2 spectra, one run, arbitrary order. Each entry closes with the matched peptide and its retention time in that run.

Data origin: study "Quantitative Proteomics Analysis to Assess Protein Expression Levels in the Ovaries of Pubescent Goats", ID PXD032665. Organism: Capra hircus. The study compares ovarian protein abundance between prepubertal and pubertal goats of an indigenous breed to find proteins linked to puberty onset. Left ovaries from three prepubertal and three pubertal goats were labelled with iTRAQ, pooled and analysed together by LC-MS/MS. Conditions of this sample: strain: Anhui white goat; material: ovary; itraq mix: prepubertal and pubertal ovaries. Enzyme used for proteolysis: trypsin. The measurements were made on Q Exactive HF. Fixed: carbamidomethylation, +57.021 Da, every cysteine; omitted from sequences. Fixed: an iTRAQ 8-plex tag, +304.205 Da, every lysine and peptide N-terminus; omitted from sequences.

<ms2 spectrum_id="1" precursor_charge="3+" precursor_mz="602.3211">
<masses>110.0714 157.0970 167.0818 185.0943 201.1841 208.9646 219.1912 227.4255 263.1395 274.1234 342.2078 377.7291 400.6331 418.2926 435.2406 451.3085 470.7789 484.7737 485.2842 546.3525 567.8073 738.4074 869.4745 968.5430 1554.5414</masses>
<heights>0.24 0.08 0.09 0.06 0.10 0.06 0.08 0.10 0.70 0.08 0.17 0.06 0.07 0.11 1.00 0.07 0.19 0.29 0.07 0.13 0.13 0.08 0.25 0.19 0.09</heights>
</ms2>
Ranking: {"IQHADVPSFATAPF": "secure, 99%"}
Peak annotations: 435.2406 b5²⁺ | 263.1395 y2 | 484.7737 b6²⁺ | 869.4745 b5 | 110.0714 immonium H | 968.5430 b6 | 342.2078 b3²⁺ | 567.8073 b8-H2O²⁺ | 546.3525 b2 | 418.2926 b1 | 377.7291 b4²⁺
Retention time: 50.5 min

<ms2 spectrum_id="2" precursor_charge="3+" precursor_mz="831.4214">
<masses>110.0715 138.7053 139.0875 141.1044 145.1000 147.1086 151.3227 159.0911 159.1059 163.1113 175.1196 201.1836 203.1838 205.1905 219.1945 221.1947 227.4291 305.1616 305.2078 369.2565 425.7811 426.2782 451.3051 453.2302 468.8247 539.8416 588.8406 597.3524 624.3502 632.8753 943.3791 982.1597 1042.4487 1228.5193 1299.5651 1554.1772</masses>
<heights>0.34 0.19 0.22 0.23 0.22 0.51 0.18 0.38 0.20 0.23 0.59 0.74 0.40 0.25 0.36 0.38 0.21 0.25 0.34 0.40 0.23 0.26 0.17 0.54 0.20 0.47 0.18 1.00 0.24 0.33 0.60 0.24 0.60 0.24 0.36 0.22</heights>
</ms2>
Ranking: {"KNINDAWVCTNDMFR": "secure, 99%"}
Peak annotations: 597.3524 b5²⁺ | 943.3791 y7 | 1042.4487 y8 | 175.1196 y1 | 453.2302 y3 | 539.8416 b4²⁺ | 369.2565 b1²⁺ | 159.0911 immonium W | 1299.5651 y10 | 632.8753 b6²⁺ | 426.2782 b2²⁺ | 305.1616 y2-NH3 | 1228.5193 y9 | 588.8406 b5-NH3²⁺
Retention time: 43.8 min